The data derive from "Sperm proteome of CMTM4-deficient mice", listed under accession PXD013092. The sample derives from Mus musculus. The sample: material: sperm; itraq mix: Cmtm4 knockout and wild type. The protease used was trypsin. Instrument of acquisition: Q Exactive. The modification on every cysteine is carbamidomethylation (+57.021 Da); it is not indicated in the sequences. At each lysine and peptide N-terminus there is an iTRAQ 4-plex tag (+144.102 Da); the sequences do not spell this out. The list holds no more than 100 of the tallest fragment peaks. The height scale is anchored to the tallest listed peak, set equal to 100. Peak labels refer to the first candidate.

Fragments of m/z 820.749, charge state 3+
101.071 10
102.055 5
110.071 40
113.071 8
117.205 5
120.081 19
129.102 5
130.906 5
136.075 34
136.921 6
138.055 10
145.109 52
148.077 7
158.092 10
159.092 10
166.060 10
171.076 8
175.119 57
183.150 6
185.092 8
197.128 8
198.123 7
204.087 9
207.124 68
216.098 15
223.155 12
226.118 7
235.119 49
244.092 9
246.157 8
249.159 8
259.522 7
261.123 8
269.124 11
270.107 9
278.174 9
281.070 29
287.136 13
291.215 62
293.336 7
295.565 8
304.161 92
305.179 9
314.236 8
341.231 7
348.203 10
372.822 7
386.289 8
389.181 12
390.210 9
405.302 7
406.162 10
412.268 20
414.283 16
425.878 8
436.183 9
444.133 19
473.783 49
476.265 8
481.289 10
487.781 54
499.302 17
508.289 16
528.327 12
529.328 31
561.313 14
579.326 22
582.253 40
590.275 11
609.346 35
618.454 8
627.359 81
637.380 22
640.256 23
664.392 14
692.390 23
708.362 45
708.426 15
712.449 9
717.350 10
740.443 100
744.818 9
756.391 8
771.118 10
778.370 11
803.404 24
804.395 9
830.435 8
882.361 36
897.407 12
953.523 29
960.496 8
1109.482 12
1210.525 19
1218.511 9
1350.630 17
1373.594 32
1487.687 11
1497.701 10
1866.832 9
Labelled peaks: 175.119 -> y1 +R, 304.161 -> y2 +E, 582.253 -> y4 +YD, 882.361 -> y7 +GQD, 1109.482 -> y9 +NI, 1210.525 -> y10 +T, 1373.594 -> y11 +Y, 341.231 -> b2 +PV, 412.268 -> b3 +A, 499.302 -> b4 +S, 627.359 -> b5 +Q, 740.443 -> b6 +L, 487.781 -> b8(2+) +PH, 158.092 -> y1-NH3, 287.136 -> y2-NH3, 481.289 -> b4-H2O, 609.346 -> b5-H2O, 712.449 -> a6, 348.203 -> LPH internal, 476.265 -> QLPH internal, 101.071 -> imm(Q), 102.055 -> imm(E), 110.071 -> imm(H), 136.075 -> imm(Y), 145.109 -> tag ion
ID: PVASQLPHIYTNIGQDYDER
Chance of being right: 99%
Runners-up: -
Elemental formula: C106[13C]3H166N29[15N]O35 | Calculated monoisotopic mass: 2459.2203 Da | Matched intensity: 43% | Source protein: Prohibitin (1700071K01Rik, Q3V2K0) | Taxon: Mus musculus | Residues the ladder does not order: P1-V2, P7-H8, N12-I13, G14-D16, Y17-D18